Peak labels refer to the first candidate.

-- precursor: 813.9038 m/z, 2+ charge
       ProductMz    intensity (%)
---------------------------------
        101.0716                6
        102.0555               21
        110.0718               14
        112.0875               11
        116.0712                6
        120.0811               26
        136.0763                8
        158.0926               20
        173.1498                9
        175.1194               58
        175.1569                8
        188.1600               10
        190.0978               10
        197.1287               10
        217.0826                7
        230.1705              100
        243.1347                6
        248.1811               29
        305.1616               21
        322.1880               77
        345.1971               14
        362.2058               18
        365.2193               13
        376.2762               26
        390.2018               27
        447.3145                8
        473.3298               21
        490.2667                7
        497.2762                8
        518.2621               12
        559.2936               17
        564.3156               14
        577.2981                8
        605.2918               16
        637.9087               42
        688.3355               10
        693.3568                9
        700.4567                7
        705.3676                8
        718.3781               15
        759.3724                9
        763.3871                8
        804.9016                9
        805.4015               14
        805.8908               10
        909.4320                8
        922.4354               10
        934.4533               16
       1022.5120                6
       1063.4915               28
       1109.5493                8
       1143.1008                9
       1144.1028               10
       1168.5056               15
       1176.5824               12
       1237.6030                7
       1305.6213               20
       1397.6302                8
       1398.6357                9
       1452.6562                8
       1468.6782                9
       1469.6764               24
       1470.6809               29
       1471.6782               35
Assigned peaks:
175.1194,y(1)
322.1880,y(2)
564.3156,y(4)
693.3568,y(5)
909.4320,y(7)
1022.5120,y(8)
1109.5493,y(9)
1237.6030,y(10)
390.2018,b(1)
518.2621,b(2)
605.2918,b(3)
718.3781,b(4)
805.4015,b(5)
934.4533,b(6)
1063.4915,b(7)
1176.5824,b(8)
1305.6213,b(9)
158.0926,y(1)-NH3
305.1616,y(2)-NH3
362.2058,a(1)
490.2667,a(2)
577.2981,a(3)
804.9016,prec-H2O^2
217.0826,int SE
243.1347,int EL
101.0716,imm. Q
102.0555,imm. E
112.0875,imm. R-NH3
120.0811,imm. F
230.1705,whole tag
Top hit: [+229.1629]-C[+57.0215]QSLSEELEFR
Conf.: very high
Chemical formula: C66[13C]4H112N17[15N]O24S
Intensity explained: 57%
Cleavages seen: 10 of 10
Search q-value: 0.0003
Protein: Lamin B2 (LMNB2, A0A669DUM8)
Species: Oreochromis niloticus
Observed mass: 1625.793 Da

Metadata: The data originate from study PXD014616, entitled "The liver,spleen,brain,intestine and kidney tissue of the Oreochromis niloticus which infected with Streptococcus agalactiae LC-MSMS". The sample was taken from Oreochromis niloticus niloticus. Tissue lysis in urea/SDS, reduction, alkylation, trypsin digestion, TMT labelling, pooling, high-pH reversed-phase fractionation, then nanoLC C18 with Q Exactive MS/MS (m/z 350-1300). Sample conditions: fraction: 5. Peptides were produced with trypsin as the protease. MS2 spectra: HCD, acquired on Q Exactive.